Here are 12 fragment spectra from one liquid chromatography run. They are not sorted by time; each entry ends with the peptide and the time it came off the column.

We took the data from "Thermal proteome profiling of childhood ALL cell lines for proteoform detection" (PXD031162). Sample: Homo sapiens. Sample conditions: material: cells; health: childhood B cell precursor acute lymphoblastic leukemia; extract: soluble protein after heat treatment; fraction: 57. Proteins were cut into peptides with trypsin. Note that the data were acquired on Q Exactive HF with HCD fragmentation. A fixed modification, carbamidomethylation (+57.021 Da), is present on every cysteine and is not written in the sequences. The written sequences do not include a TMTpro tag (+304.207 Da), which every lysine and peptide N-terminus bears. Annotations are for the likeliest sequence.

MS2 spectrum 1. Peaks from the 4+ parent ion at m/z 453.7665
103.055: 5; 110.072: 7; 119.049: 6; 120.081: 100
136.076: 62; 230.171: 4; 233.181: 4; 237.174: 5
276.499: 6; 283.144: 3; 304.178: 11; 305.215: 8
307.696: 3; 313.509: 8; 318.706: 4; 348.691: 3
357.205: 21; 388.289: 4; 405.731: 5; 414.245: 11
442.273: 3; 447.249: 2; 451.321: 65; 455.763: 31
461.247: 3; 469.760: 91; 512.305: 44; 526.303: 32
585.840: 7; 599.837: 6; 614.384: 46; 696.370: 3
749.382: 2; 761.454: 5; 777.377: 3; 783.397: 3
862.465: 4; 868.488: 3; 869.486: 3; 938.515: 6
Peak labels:
m/z 451.321: y1 +K
m/z 614.384: y2 +Y
m/z 307.696: y2^2+
m/z 761.454: y3 +F
m/z 442.273: b1 +H
m/z 357.205: b3^2+ +RD
m/z 405.731: b4^2+ +P
m/z 938.515: b5 +Q
m/z 469.760: b5^2+
m/z 313.509: b5^3+
m/z 526.303: b6^2+ +L
m/z 599.837: b7^2+ +F
m/z 696.370: b3-NH3
m/z 348.691: b3-NH3^2+
m/z 461.247: b5-NH3^2+
m/z 110.072: H immonium
m/z 120.081: F immonium
m/z 136.076: Y immonium
m/z 305.215: tag ion
Best match: HRDPQLFYK, very high
Retention time: 26.6 min

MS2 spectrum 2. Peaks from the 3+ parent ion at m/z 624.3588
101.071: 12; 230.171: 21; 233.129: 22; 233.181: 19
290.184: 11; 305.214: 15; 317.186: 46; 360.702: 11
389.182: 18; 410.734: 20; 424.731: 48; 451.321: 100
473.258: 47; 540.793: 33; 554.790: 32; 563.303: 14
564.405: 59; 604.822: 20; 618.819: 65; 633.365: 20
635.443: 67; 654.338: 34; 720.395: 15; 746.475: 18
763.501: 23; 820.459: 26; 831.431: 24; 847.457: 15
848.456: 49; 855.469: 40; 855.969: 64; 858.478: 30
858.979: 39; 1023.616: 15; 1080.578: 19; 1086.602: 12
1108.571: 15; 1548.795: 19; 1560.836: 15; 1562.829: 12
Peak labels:
m/z 451.321: y1 +K
m/z 564.405: y2 +L
m/z 635.443: y3 +A
m/z 763.501: y4 +Q
m/z 1023.616: y6 +PY
m/z 633.365: b3 +RGD
m/z 317.186: b3^2+
m/z 720.395: b4 +S
m/z 360.702: b4^2+
m/z 848.456: b5 +Q
m/z 424.731: b5^2+
m/z 473.258: b6^2+ +P
m/z 1108.571: b7 +Y
m/z 554.790: b7^2+
m/z 618.819: b8^2+ +Q
m/z 654.338: b9^2+ +A
m/z 746.475: y4-NH3
m/z 831.431: b5-NH3
m/z 820.459: a5
m/z 1080.578: a7
m/z 389.182: int QPY
m/z 101.071: Q immonium
m/z 305.214: tag ion
Best match: RGDSQPYQALK, very high
Retention time: 26.5 min

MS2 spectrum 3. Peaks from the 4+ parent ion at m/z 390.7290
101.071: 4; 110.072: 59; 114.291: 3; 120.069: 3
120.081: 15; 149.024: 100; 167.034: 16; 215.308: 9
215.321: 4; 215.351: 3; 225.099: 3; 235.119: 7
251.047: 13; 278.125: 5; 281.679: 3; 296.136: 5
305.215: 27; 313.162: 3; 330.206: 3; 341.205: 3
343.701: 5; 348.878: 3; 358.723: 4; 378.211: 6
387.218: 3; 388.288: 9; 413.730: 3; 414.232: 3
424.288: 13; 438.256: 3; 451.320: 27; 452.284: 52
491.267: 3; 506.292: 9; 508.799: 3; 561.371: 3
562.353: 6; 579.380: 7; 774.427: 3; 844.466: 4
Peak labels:
m/z 451.320: y1 +K
m/z 579.380: y2 +Q
m/z 358.723: y3^2+ +H
m/z 506.292: y6^2+ +HSA
m/z 452.284: b1 +F
m/z 343.701: b3^2+ +PH
m/z 387.218: b4^2+ +S
m/z 844.466: b5 +A
m/z 491.267: b6^2+ +H
m/z 561.371: y2-H2O
m/z 562.353: y2-NH3
m/z 281.679: y2-NH3^2+
m/z 378.211: b4-H2O^2+
m/z 413.730: b5-H2O^2+
m/z 424.288: a1
m/z 225.099: int HS
m/z 235.119: int PH
m/z 278.125: int HSA-H2O
m/z 296.136: int HSA
m/z 101.071: Q immonium
m/z 110.072: H immonium
m/z 120.081: F immonium
m/z 305.215: tag ion
m/z 414.232: b5-H2O^2+ M+1
Best match: FPHSAHQK, very high
Retention time: 19.1 min

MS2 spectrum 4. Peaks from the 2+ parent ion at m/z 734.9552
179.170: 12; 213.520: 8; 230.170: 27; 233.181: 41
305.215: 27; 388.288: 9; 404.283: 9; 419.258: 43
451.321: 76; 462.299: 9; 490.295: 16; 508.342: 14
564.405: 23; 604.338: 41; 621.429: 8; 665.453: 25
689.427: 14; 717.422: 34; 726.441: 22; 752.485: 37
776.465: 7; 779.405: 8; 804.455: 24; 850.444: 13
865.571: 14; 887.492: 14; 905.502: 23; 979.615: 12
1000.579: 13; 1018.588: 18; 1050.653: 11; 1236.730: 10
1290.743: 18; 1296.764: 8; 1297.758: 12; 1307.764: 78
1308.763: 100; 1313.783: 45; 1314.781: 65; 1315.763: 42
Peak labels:
m/z 451.321: y1 +K
m/z 564.405: y2 +I
m/z 665.453: y3 +T
m/z 752.485: y4 +S
m/z 865.571: y5 +L
m/z 979.615: y6 +N
m/z 1050.653: y7 +A
m/z 419.258: b1 +N
m/z 490.295: b2 +A
m/z 604.338: b3 +N
m/z 717.422: b4 +L
m/z 804.455: b5 +S
m/z 905.502: b6 +T
m/z 1018.588: b7 +I
m/z 887.492: b6-H2O
m/z 1000.579: b7-H2O
m/z 462.299: a2
m/z 689.427: a4
m/z 776.465: a5
m/z 726.441: prec-NH3^2+
m/z 305.215: tag ion
Best match: NANLSTIK, very high
Retention time: 32.3 min

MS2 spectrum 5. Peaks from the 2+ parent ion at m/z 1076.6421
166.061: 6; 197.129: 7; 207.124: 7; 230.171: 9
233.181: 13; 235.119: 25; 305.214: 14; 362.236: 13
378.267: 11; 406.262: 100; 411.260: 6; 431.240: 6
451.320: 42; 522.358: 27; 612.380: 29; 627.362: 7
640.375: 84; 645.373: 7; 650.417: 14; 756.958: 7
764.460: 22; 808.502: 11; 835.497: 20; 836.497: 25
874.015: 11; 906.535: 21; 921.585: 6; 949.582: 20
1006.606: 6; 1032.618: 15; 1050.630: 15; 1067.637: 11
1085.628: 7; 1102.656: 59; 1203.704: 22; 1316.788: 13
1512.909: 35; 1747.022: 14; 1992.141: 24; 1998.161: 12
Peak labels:
m/z 451.320: y1 +K
m/z 522.358: y2 +A
m/z 650.417: y3 +Q
m/z 764.460: y4 +N
m/z 835.497: y5 +A
m/z 906.535: y6 +A
m/z 1102.656: y8 +PV
m/z 1203.704: y9 +T
m/z 1316.788: y10 +L
m/z 1512.909: y12 +PV
m/z 756.958: y12^2+
m/z 1747.022: y14 +PH
m/z 874.015: y14^2+
m/z 406.262: b1 +T
m/z 640.375: b3 +PH
m/z 836.497: b5 +PV
m/z 949.582: b6 +L
m/z 1050.630: b7 +T
m/z 1085.628: y8-NH3
m/z 1032.618: b7-H2O
m/z 378.267: a1
m/z 612.380: a3
m/z 808.502: a5
m/z 921.585: a6
m/z 1067.637: prec-H2O^2+
m/z 197.129: int PV
m/z 207.124: int PH-CO
m/z 235.119: int PH
m/z 411.260: int PVLT
m/z 431.240: int PHPV
m/z 645.373: int PHPVLT
m/z 305.214: tag ion
Best match: TPHPVLTPVAANQAK, very high
Retention time: 31.3 min

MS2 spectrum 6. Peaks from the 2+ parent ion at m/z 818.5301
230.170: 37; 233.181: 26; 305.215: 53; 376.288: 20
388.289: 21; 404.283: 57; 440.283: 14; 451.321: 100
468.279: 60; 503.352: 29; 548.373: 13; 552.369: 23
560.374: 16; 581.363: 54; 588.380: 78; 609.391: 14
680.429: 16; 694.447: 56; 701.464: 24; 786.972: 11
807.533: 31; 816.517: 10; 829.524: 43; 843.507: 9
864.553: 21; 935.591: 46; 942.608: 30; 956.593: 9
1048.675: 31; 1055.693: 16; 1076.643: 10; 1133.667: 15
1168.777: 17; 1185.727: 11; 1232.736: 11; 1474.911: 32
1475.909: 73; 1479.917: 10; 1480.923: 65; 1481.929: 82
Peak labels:
m/z 451.321: y1 +K
m/z 588.380: y2 +H
m/z 701.464: y3 +I
m/z 829.524: y5 +GA
m/z 942.608: y6 +L
m/z 1055.693: y7 +L
m/z 1168.777: y8 +L
m/z 468.279: b1 +Y
m/z 581.363: b2 +L
m/z 694.447: b3 +L
m/z 807.533: b4 +L
m/z 864.553: b5 +G
m/z 935.591: b6 +A
m/z 1048.675: b7 +I
m/z 1185.727: b8 +H
m/z 440.283: a1
m/z 305.215: tag ion
Best match: YLLLGAIHK, very high
Retention time: 45.5 min

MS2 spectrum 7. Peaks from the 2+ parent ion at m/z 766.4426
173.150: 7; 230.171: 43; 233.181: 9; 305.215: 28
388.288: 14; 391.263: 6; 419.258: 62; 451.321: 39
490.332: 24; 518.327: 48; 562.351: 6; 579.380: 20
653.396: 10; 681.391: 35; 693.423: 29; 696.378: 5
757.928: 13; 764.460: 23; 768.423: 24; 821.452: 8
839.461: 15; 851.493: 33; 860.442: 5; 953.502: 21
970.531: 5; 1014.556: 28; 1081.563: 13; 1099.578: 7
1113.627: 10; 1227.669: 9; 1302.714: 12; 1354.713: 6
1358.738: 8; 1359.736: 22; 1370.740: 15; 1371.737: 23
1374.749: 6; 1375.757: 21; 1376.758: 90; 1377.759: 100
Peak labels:
m/z 451.321: y1 +K
m/z 579.380: y2 +Q
m/z 693.423: y3 +N
m/z 764.460: y4 +A
m/z 851.493: y5 +S
m/z 1014.556: y6 +Y
m/z 1113.627: y7 +V
m/z 419.258: b1 +N
m/z 518.327: b2 +V
m/z 681.391: b3 +Y
m/z 768.423: b4 +S
m/z 839.461: b5 +A
m/z 953.502: b6 +N
m/z 1081.563: b7 +Q
m/z 562.351: y2-NH3
m/z 821.452: b5-H2O
m/z 391.263: a1
m/z 490.332: a2
m/z 653.396: a3
m/z 757.928: prec-NH3^2+
m/z 305.215: tag ion
Best match: NVYSANQK, very high
Retention time: 25.4 min

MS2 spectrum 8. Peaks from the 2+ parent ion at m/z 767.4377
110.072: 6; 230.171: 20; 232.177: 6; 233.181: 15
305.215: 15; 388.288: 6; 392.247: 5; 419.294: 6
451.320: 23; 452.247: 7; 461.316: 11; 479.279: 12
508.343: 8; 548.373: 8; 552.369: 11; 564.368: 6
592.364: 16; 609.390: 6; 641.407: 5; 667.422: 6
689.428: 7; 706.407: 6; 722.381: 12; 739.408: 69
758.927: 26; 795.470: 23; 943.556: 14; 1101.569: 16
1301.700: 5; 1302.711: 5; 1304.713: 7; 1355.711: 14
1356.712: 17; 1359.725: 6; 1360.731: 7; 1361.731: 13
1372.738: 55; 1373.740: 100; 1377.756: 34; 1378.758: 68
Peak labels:
m/z 451.320: y1 +K
m/z 508.343: y2 +G
m/z 609.390: y3 +T
m/z 795.470: y4 +W
m/z 461.316: b1 +R
m/z 739.408: b3 +YD
m/z 592.364: y3-NH3
m/z 722.381: b3-NH3
m/z 758.927: prec-NH3^2+
m/z 305.215: tag ion
Best match: RYDWTGK, very high
Retention time: 28.0 min

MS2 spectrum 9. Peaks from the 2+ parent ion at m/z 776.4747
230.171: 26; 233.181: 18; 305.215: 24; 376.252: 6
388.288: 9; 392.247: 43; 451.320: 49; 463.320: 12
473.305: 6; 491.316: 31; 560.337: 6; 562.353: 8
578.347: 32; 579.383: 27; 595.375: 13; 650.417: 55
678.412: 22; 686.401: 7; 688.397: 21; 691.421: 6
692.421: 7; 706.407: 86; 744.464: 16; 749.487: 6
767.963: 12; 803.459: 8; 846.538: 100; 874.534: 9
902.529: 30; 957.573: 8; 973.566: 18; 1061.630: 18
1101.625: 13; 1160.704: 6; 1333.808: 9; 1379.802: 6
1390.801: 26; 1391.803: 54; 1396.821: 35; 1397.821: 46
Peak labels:
m/z 451.320: y1 +K
m/z 579.383: y2 +Q
m/z 650.417: y3 +A
m/z 749.487: y4 +V
m/z 846.538: y5 +P
m/z 1061.630: y7 +SQ
m/z 1160.704: y8 +V
m/z 392.247: b1 +S
m/z 491.316: b2 +V
m/z 578.347: b3 +S
m/z 706.407: b4 +Q
m/z 803.459: b5 +P
m/z 902.529: b6 +V
m/z 973.566: b7 +A
m/z 1101.625: b8 +Q
m/z 562.353: y2-NH3
m/z 957.573: y6-NH3
m/z 473.305: b2-H2O
m/z 560.337: b3-H2O
m/z 688.397: b4-H2O
m/z 463.320: a2
m/z 678.412: a4
m/z 874.534: a6
m/z 767.963: prec-NH3^2+
m/z 305.215: tag ion
Best match: SVSQPVAQK, very high
Retention time: 26.5 min

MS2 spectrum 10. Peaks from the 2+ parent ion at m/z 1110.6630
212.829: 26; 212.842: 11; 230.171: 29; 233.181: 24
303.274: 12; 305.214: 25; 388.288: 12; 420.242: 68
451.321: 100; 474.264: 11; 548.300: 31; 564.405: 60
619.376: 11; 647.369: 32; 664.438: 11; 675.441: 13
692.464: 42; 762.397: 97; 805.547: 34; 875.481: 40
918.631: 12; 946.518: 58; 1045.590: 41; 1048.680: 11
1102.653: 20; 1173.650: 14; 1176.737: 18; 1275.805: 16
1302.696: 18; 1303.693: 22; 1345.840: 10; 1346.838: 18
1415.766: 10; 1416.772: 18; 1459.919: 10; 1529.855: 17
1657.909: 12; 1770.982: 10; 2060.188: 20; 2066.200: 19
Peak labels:
m/z 451.321: y1 +K
m/z 564.405: y2 +L
m/z 692.464: y3 +Q
m/z 805.547: y4 +L
m/z 918.631: y5 +L
m/z 1345.840: y9
m/z 420.242: b1 +D
m/z 548.300: b2 +Q
m/z 647.369: b3 +V
m/z 762.397: b4 +D
m/z 875.481: b5 +I
m/z 946.518: b6 +A
m/z 1045.590: b7 +V
m/z 1173.650: b8 +Q
m/z 1302.696: b9 +E
m/z 1415.766: b10 +L
m/z 675.441: y3-NH3
m/z 619.376: a3
m/z 305.214: tag ion
m/z 1303.693: b9 M+1
Best match: DQVDIAVQELLQLK, very high
Retention time: 58.4 min

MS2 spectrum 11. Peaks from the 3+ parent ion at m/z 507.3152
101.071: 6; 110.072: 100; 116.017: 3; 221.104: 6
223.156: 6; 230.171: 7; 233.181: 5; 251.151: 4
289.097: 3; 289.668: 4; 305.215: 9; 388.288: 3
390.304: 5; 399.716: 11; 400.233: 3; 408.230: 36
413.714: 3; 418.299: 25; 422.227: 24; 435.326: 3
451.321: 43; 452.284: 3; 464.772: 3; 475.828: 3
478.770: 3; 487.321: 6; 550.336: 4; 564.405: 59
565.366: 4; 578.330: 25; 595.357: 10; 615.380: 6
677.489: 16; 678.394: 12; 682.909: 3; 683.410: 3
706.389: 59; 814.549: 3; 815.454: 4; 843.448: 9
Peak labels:
m/z 451.321: y1 +K
m/z 564.405: y2 +I
m/z 677.489: y3 +I
m/z 814.549: y4 +H
m/z 418.299: b1 +L
m/z 578.330: b2 +C
m/z 706.389: b3 +Q
m/z 843.448: b4 +H
m/z 422.227: b4^2+
m/z 478.770: b5^2+ +I
m/z 413.714: b4-NH3^2+
m/z 390.304: a1
m/z 550.336: a2
m/z 678.394: a3
m/z 815.454: a4
m/z 223.156: int HI-CO
m/z 251.151: int HI
m/z 289.097: int CQ
m/z 101.071: Q immonium
m/z 110.072: H immonium
m/z 305.215: tag ion
Best match: LCQHIIK, very high
Retention time: 30.6 min

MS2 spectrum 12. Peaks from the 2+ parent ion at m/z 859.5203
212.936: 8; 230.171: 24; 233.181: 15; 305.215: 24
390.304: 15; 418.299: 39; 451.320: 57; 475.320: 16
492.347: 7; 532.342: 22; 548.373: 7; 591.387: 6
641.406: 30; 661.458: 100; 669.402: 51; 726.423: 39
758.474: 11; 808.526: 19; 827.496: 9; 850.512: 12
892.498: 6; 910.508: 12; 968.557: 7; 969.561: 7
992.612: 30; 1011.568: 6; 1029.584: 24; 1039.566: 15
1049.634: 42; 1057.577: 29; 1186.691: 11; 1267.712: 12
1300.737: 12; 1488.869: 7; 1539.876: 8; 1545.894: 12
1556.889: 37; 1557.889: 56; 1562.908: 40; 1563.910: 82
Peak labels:
m/z 451.320: y1 +K
m/z 661.458: y3 +PL
m/z 808.526: y4 +F
m/z 992.612: y6 +PS
m/z 1049.634: y7 +G
m/z 1186.691: y8 +H
m/z 1300.737: y10 +GG
m/z 418.299: b1 +L
m/z 475.320: b2 +G
m/z 532.342: b3 +G
m/z 669.402: b4 +H
m/z 726.423: b5 +G
m/z 910.508: b7 +PS
m/z 1057.577: b8 +F
m/z 1267.712: b10 +PL
m/z 892.498: b7-H2O
m/z 1039.566: b8-H2O
m/z 390.304: a1
m/z 641.406: a4
m/z 1029.584: a8
m/z 850.512: prec-H2O^2+
m/z 305.215: tag ion
Best match: LGGHGPSFPLK, very high
Retention time: 37.3 min